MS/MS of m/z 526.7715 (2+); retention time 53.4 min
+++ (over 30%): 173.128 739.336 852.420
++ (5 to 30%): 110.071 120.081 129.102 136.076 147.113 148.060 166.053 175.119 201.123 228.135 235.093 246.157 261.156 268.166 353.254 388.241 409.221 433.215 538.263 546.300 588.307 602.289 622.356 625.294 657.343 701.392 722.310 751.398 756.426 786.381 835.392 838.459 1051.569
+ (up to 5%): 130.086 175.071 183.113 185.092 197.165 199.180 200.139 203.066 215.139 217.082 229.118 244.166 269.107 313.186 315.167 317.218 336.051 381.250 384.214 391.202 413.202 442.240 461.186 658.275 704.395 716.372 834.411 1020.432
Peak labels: 120.081 = F immonium | 173.128 = a2 | 175.119 = y1 | 183.113 = b2-H2O | 200.139 = internal LN-CO | 201.123 = b2 | 217.082 = internal SE | 228.135 = internal LN | 315.167 = internal LNS | 409.221 = y3 | 538.263 = y4 | 625.294 = y5 | 722.310 = y6-NH3 | 739.336 = y6 | 834.411 = y7-H2O | 835.392 = y7-NH3 | 852.420 = y7
Putative peptide: SILNSESFR (99%)
Precursor error: -1.3 ppm
Explained intensity: 55%
Bond coverage: 6 of 8
Neutral mass: 1051.528 Da
Stretches of unproven order: S1-I2, S7-F8

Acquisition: The digestion used trypsin. The experiment used Orbitrap Exploris 480 as its mass spectrometer.